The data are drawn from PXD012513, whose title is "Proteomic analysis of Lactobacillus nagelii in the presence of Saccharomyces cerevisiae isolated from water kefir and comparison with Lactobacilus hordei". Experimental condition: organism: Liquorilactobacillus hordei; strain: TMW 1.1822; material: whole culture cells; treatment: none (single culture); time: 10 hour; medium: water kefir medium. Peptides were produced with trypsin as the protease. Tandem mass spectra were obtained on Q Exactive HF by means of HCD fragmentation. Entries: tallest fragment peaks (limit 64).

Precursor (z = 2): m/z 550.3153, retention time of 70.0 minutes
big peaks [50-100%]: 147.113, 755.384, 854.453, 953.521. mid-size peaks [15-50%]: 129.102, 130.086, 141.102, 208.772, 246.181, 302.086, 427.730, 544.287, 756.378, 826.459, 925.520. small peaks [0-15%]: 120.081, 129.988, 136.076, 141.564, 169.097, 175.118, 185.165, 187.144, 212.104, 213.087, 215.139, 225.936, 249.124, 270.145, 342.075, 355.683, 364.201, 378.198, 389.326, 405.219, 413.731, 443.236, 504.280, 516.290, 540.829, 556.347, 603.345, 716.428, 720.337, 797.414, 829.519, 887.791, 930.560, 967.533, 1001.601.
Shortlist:
#1 [Gln->pyro-Glu]-QYRLPNVVK (confidence 0.90)
Monoisotopic mass: 1098.6186 Da; Precursor error: -2.3 ppm; Bond coverage: 4 of 8; Protein: Heat-shock protein Hsp20 (BSQ49_11185, A0A3S6QRJ1); Taxon: Liquorilactobacillus hordei; Order not shown by the fragments: Q1-L4, P5-N6
Marked peaks:
- y1-H2O, 129.102
- y1-NH3, 130.086
- immonium Y, 136.076
- y1, 147.113
- int. PN, 212.104
- y2, 246.181
- b6++, 378.198
- b7++, 427.730
- a4, 516.290
- b4, 544.287
- y5, 556.347
- b6, 755.384
- a7, 826.459
- b7, 854.453
- a8, 925.520
- b8, 953.521